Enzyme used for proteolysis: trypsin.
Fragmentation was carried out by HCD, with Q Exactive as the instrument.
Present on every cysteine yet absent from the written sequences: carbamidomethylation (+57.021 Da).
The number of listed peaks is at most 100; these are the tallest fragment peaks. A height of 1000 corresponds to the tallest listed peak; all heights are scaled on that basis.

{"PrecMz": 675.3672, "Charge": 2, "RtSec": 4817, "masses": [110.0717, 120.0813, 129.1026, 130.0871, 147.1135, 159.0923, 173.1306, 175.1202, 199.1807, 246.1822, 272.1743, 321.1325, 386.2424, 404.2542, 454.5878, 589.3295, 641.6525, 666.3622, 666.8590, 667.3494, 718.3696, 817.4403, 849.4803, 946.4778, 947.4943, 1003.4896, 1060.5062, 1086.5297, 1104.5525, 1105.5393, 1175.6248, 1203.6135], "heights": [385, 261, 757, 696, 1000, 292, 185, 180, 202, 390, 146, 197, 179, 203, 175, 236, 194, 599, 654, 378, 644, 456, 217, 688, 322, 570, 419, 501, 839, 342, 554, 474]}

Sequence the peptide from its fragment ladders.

For precursor m/z 675.3672 and charge 2+: neutral mass 1348.720 Da.

With water plus a proton (19.018) as the starting point, the y ladder from the C-terminus reads:
y1 147.1135: +128.0957 = K
y2 246.1822: +99.0687 = V
y4 404.2542: +158.0720 = perhaps A + S, or G + T (order unknown)
From the last y ion to the intact peptide (MH+): 945.47 = a stretch of undetermined residues

The b ladder begins at 1.007 (a proton) and is read from the N-terminus:
b? 589.3295: +588.3222 = a stretch of undetermined residues
b? 718.3696: +129.0401 = E
b? 817.4403: +99.0707 = V
b? 946.4778: +129.0375 = E
b? 1003.4896: +57.0118 = G
b? 1104.5525: +101.0629 = T
b? 1203.6135: +99.0610 = V
(MH+ - H2O) less the final b ion: 128.10 = K

From these steps alone: [588.3222]EVEGTVK.

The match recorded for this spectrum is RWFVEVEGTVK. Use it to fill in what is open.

588.3222: RWFV, 588.317 by calculation
The peptide's calculated mass is 1348.714 Da.

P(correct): 99%
Fragment matches:
147.1135 → y1
246.1822 → y2
404.2542 → y4
589.3295 → b4
718.3696 → b5
817.4403 → b6
946.4778 → b7
1003.4896 → b8
1104.5525 → b9
1203.6135 → b10
129.1026 → y1-H2O
130.0871 → y1-NH3
386.2424 → y4-H2O
1175.6248 → y10-H2O
1086.5297 → b9-H2O
666.3622 → precursor-H2O++
666.8590 → precursor-NH3++
120.0813 → F immonium
159.0923 → W immonium